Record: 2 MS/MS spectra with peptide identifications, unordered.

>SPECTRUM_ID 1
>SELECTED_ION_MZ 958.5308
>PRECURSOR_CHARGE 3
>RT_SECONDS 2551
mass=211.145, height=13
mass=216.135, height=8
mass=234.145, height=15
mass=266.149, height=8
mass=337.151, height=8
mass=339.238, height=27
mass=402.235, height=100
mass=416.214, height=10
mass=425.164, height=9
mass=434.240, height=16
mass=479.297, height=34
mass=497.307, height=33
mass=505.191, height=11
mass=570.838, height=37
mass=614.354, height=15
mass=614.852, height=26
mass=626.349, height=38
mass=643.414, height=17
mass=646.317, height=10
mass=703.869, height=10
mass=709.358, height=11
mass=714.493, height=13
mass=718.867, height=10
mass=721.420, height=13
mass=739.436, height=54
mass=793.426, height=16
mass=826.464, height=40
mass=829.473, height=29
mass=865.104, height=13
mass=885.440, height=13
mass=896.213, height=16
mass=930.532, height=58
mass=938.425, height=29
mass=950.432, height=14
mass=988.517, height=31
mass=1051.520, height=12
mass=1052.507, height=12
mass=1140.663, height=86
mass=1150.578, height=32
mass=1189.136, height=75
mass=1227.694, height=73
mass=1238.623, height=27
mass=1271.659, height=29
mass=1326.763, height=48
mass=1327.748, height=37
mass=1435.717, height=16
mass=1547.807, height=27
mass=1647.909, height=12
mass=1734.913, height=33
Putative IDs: {"ASKPLPPAPAPDEYLVSPITGEKIPASK": "fairly high"}
Bond coverage: 10 of 27 | Source protein: Splicing factor 3A subunit 1 (SF3A1, Q15459)
Peak assignments: y(4) 402.235, y(11) 1140.663, y(23) 2+ 1189.136, y(12) 1227.694, b(10) 930.532, y(13) 1326.763, internal PITGEK 626.349, y(11) 2+ 570.838, b(5)-H2O 479.297, b(5) 497.307, b(13) 1271.659, y(8) 829.473, b(15) 1547.807, internal KPL 339.238, y(6) 643.414, internal PPAPA 434.240, y(12) 2+ 614.354, y(2) 234.145, internal PL 211.145, b(14)-NH3 2+ 709.358, internal PDEY 505.191, internal TGEK 416.214, y(2)-H2O 216.135, internal PPA 266.149

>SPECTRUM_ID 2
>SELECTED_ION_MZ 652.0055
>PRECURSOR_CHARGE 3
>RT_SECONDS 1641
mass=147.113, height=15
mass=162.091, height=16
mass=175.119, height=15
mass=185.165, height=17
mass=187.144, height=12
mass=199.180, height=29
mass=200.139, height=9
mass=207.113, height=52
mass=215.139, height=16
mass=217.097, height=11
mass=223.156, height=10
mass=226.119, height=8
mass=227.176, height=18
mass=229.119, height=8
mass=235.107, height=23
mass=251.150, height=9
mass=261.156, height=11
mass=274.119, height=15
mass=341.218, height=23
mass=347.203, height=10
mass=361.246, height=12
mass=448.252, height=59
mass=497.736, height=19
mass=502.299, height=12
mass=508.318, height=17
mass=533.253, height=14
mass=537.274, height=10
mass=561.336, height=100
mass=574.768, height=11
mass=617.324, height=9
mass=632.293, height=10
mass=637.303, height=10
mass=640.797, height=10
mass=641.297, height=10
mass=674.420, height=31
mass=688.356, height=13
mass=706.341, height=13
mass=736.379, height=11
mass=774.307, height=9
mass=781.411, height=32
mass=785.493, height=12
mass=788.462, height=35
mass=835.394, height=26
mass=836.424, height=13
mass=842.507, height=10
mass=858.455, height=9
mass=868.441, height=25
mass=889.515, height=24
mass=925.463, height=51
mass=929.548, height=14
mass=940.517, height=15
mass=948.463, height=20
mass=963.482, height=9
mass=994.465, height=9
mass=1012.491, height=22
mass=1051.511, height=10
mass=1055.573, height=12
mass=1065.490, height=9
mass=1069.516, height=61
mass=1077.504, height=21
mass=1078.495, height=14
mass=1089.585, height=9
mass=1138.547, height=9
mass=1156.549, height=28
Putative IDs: {"NKQHEVEEATNILTATR": "high"}
Bond coverage: 11 of 16 | Source protein: Arf-GAP with coiled-coil, ANK repeat and PH domain-containing protein 2 (ACAP2, Q15057)
Peak assignments: y(5) 561.336, y(4) 448.252, y(7) 788.462, y(6) 674.420, y(8) 889.515, internal NIL 341.218, b(8) 2+ 497.736, y(1) 175.119, b(9) 2+ 533.253, b(10)-H2O 2+ 574.768, b(6) 736.379, y(3) 347.203, b(11) 2+ M+1 641.297, b(11) 2+ 640.797, b(5) 637.303, b(11)-NH3 2+ 632.293, b(9) 1065.490, b(8) 994.465, y(10) 1089.585, b(2)-NH3 226.119

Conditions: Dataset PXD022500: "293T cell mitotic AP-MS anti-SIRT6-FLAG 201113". Organism of origin: Homo sapiens. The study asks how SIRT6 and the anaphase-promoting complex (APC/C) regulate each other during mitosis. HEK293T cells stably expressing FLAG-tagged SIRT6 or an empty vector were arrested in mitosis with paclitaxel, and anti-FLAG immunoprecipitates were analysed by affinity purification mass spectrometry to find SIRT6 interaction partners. The sample: strain: HEK293T; material: cells; treatment: paclitaxel (mitotic arrest); time: mitosis; medium: DMEM with 10% fetal bovine serum; extract: anti-FLAG immunoprecipitation, in-gel digest. The proteins were cleaved with trypsin. Acquisition details: instrument Q Exactive HF, fragmentation HCD.